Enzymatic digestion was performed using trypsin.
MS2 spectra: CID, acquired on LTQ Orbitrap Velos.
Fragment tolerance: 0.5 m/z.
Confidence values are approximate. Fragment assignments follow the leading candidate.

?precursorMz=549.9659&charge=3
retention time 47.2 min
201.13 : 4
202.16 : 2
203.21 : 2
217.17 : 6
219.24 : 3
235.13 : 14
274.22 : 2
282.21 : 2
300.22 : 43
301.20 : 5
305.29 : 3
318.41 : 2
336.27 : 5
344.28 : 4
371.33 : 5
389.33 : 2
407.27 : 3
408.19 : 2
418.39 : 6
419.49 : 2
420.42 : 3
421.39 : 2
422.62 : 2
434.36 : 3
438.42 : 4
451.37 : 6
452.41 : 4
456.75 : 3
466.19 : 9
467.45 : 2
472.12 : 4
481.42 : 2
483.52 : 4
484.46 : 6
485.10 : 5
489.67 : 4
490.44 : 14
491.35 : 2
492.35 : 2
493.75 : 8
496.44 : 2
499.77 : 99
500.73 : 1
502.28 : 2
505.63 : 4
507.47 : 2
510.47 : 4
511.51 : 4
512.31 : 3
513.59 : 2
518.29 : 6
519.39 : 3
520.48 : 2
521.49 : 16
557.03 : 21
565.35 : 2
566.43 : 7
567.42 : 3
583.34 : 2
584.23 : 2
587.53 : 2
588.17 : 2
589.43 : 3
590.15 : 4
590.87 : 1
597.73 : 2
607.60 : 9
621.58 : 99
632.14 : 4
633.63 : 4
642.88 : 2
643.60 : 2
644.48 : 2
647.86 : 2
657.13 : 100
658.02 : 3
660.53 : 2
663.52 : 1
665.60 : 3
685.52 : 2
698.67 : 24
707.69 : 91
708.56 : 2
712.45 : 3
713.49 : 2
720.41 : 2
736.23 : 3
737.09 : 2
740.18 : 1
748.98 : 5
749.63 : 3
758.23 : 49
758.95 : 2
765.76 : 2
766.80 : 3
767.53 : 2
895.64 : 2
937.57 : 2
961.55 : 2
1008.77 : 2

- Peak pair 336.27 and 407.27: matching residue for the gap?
  The gap amounts to 71.00; the matching residue is alanine (A) at residue mass 71.04.

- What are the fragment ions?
  235.13 y2 +TD
336.27 y3 +T
407.27 y4 +A
418.39 b1 +(+304.21)-L
521.49 b7++
557.03 b8++ +A
621.58 b9++ +E
657.13 b10++ +A
707.69 b11++ +T
758.23 b12++ +T
217.17 y2-H2O
518.29 y5-H2O
698.67 b11-H2O++
419.49 b1 iso1

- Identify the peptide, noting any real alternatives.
  (+304.21)-LIRGPAEAEATTD [0.99]

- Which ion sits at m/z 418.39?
  mz=418.39; ion=b1; description=the first residue (L), charge 1+

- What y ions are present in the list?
  y2, y3 and y4.